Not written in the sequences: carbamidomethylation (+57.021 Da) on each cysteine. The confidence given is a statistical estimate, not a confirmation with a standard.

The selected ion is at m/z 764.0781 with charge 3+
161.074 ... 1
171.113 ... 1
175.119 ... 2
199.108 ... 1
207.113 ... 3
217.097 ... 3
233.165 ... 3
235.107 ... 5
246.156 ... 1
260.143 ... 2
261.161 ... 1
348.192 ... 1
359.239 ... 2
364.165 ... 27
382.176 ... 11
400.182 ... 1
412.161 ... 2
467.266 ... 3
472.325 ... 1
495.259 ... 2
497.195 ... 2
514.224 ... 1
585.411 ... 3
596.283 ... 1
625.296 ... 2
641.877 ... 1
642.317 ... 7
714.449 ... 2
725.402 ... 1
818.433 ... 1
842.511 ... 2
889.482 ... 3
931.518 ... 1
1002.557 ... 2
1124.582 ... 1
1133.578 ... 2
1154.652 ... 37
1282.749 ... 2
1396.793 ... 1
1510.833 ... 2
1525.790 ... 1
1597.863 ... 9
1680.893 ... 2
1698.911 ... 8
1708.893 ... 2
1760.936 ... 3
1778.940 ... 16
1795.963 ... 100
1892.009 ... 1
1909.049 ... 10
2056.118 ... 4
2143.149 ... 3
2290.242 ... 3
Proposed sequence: FSFLPTSNNKPSQQELLLAR
Certainty: 0.99
Mods: none; Elemental formula: C103H164N28O31; Calculated monoisotopic mass: 2289.2117 Da; Precursor error: +0.3 ppm; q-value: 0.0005; Source protein: 26S proteasome non-ATPase regulatory subunit 8 (NEMVEDRAFT_v1g190193, A7SIL7); Order taken from the database: P11-Q13
Labelled peaks:
  171.113 internal PT-28
  175.119 y(1)
  199.108 internal PT
  207.113 a(2)
  217.097 b(2)-18
  233.165 internal FL-28
  235.107 b(2)
  246.156 y(2)
  261.161 internal FL
  348.192 internal SFL
  359.239 y(3)
  364.165 b(3)-18
  382.176 b(3)
  400.182 internal PTSN
  467.266 a(4)
  472.325 y(4)
  495.259 b(4)
  514.224 internal PTSNN
  585.411 y(5)
  641.877 y(11)(2+)
  642.317 internal PTSNNK
  714.449 y(6)
  842.511 y(7)
  889.482 y(16)-18(2+)
  1154.652 y(10)
  1282.749 y(11)
  1396.793 y(12)
  1510.833 y(13)
  1597.863 y(14)
  1680.893 y(15)-18
  1698.911 y(15)
  1778.940 y(16)-17
  1795.963 y(16)
  1892.009 y(17)-17
  1909.049 y(17)
  2056.118 y(18)
  2143.149 y(19)

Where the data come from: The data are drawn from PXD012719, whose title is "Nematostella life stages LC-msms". The sample derives from Nematostella vectensis. Enzyme: trypsin. Tandem mass spectra were obtained on Q Exactive. Fragments with a clear isotope pattern were recalculated as singly charged ions.